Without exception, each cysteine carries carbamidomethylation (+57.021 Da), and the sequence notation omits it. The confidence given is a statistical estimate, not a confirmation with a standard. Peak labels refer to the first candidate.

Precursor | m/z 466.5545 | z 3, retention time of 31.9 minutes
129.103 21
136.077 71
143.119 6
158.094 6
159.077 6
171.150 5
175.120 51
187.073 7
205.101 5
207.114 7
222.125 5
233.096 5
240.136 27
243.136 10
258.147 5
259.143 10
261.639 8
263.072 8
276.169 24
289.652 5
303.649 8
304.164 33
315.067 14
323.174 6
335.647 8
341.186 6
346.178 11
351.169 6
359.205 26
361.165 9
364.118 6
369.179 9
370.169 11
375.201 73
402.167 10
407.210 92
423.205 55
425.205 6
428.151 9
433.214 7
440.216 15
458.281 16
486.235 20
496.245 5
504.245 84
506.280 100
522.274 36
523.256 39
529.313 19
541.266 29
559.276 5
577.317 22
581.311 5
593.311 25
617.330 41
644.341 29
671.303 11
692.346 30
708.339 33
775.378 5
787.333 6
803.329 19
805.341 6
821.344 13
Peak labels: {"158.094": "y1-NH3", "175.120": "y1", "240.136": "b2-H2O", "258.147": "b2", "259.143": "y2-NH3", "261.639": "y4++", "276.169": "y2", "359.205": "y3-CH4SO", "369.179": "b3-H2O", "423.205": "y3", "440.216": "b4-H2O", "522.274": "y4", "529.313": "y5-CH4SO", "541.266": "b5-H2O", "559.276": "b5", "593.311": "y5", "644.341": "y6-CH4SO", "708.339": "y6", "775.378": "y7-CH4SO", "787.333": "b7-H2O", "805.341": "b7"}
Top hit: EKEATMDAVM[Oxidation]TR (prob. 0.50); alternatively EKEATM[Oxidation]DAVMTR (prob. 0.50)
Taxon: Homo sapiens
Neutral mass: 1396.642 Da

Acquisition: Organism of origin: Homo sapiens. Digestion enzyme: trypsin. Note that fragmentation was by HCD.